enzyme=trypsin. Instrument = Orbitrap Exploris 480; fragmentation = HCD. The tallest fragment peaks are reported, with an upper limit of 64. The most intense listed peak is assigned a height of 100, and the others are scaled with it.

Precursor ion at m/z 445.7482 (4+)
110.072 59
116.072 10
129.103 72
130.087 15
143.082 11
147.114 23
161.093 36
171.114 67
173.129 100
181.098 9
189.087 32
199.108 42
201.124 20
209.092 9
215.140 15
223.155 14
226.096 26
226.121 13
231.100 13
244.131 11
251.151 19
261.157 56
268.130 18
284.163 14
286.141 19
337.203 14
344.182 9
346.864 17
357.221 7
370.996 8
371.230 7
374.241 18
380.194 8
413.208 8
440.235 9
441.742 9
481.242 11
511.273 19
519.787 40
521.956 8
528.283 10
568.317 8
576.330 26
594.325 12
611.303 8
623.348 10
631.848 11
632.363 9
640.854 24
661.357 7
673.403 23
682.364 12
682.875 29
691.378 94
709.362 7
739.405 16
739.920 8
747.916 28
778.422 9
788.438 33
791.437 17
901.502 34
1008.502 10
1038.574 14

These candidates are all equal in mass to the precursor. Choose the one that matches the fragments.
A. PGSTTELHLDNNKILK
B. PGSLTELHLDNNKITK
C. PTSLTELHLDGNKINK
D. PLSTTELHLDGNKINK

Candidate C: PTSLTELHLDGNKINK. Matching the b and y ions to the spectrum gives 1 for A, 1 for B, 18 for C and 14 for D.

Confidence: 0.99
Fragment ions: 110.072 immonium H; 129.103 y1-18; 130.087 y1-17; 147.114 y1; 161.093 TS-28 internal; 171.114 a2; 173.129 SL-28 internal; 181.098 b2-18; 189.087 TS internal; 199.108 b2; 201.124 SL internal; 215.140 LT internal; 223.155 LH-28 internal; 231.100 TE internal; 244.131 y2-17; 251.151 LH internal; 261.157 y2; 268.130 b3-18; 286.141 b3; 337.203 y6(2+); 344.182 LTE internal; 346.864 y9(3+); 374.241 y3; 380.194 ELH internal; 440.235 b8(2+); 481.242 TELH internal; 511.273 y9-17(2+); 519.787 y9(2+); 576.330 y10(2+); 611.303 b6-18; 631.848 y11-18(2+); 640.854 y11(2+); 673.403 y6; 682.364 y12-18(2+); 682.875 y12-17(2+); 691.378 y12(2+); 739.405 y13-17(2+); 747.916 y13(2+); 788.438 y7; 791.437 y14(2+); 901.502 y8; 1038.574 y9